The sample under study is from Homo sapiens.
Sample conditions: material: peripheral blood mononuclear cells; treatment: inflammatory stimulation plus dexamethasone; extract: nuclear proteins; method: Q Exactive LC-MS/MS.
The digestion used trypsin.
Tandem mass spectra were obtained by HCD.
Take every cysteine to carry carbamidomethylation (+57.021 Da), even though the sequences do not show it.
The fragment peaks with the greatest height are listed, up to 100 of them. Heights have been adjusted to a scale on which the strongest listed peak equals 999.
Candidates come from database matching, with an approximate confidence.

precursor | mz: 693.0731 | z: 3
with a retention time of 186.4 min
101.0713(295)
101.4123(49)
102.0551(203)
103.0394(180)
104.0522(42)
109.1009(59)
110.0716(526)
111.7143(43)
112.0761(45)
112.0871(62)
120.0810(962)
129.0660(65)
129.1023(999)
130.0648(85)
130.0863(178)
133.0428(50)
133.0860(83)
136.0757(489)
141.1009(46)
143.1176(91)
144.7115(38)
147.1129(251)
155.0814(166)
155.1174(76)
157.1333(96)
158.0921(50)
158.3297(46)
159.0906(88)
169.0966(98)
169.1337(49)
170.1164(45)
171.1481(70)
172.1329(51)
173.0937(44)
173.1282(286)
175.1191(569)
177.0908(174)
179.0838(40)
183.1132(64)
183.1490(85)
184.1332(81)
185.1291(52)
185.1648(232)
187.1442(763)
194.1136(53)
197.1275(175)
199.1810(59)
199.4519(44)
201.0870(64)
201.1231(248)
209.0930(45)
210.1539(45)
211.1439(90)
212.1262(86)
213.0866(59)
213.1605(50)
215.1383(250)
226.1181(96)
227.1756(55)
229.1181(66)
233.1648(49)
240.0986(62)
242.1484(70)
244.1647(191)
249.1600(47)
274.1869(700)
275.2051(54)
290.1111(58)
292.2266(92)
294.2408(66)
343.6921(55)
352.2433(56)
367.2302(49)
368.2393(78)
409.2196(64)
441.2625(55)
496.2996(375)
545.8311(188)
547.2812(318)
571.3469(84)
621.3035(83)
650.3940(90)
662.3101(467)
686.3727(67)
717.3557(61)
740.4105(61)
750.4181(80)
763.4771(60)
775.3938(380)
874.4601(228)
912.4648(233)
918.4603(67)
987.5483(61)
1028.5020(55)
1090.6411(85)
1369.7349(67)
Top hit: KISAIHILDVLVLN(deam)GTDVR
Confidence in the match: almost certain
Alternative assignments: none
Monoisotopic mass: 2076.1943 Da | Matched intensity: 29% | Source protein: Cap-specific mRNA (nucleoside-2'-O-)-methyltransferase 1 (CMTR1, Q8N1G2) | Protein's organism: Homo sapiens | Neutral mass: 2076.197 Da | Stretches of unproven order: K1-H6, L8-D9, G15-D17
Peak identities:
| m/z | ion |
|---|---|
| 110.0716 | H immonium |
| 112.0871 | R-NH3 immonium |
| 158.0921 | y1-NH3 |
| 175.1191 | y1 |
| 274.1869 | y2 |
| 409.2196 | int(SAIH) |
| 496.2996 | b9(2+) |
| 545.8311 | b10(2+) |
| 547.2812 | y5 |
| 650.3940 | b6 |
| 662.3101 | y6 |
| 763.4771 | b7 |
| 775.3938 | y7 |
| 874.4601 | y8 |
| 987.5483 | y9 |
| 1090.6411 | b10 |